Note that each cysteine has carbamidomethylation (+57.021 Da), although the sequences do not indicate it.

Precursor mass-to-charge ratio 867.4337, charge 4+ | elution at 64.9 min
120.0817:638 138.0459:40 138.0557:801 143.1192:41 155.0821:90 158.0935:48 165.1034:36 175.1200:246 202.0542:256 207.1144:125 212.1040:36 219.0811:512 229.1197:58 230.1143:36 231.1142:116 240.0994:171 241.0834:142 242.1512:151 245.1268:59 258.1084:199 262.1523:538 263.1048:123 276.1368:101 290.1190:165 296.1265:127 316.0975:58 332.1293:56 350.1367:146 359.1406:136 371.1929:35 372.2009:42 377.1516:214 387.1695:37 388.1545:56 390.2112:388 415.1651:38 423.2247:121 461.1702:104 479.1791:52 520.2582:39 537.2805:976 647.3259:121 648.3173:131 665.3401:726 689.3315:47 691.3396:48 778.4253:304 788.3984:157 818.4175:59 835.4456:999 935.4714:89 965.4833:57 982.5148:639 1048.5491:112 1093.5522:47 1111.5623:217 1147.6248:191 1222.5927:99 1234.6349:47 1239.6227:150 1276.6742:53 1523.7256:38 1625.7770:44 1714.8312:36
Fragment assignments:
mz,ion
175.1200,y1+ +R
262.1523,y2+ +S
390.2112,y3+ +Q
537.2805,y4+ +F
665.3401,y5+ +Q
778.4253,y6+ +L
835.4456,y7+ +G
982.5148,y8+ +F
1111.5623,y9+ +E
1239.6227,y10+ +Q
219.0811,b2+ +AM[Oxidation]
290.1190,b3+ +A
377.1516,b4+ +S
158.0935,y1-NH3+
245.1268,y2-NH3+
372.2009,y3-H2O+
520.2582,y4-NH3+
647.3259,y5-H2O+
648.3173,y5-NH3+
818.4175,y7-NH3+
965.4833,y8-NH3+
1093.5522,y9-H2O+
1222.5927,y10-NH3+
155.0821,b2-CH4SO+
359.1406,b4-H2O+
229.1197,internal-LD
230.1143,internal-QE-CO
240.0994,internal-QE-H2O
242.1512,internal-IQ
258.1084,internal-QE
263.1048,internal-FD
276.1368,internal-QF
350.1367,internal-SFD
371.1929,internal-IQE
423.2247,internal-PPLD
479.1791,internal-ESFD
689.3315,internal-PPLDEH
120.0817,immonium F
Putative peptide: AM[Oxidation]ASPPLDEHVFLVESFDLIQEFGLQFQSR
Conf.: highly likely
Chemical formula: C158H236N38O48S
Theoretical neutral mass: 3465.6915 Da
Backbone bonds with an ion: 13 of 29
Protein match: Matrilin-4 (MATN4, O95460)
Observed mass: 3465.706 Da

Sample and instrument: Organism(s): Homo sapiens. Digestion: trypsin. MS2 fragmentation method: HCD.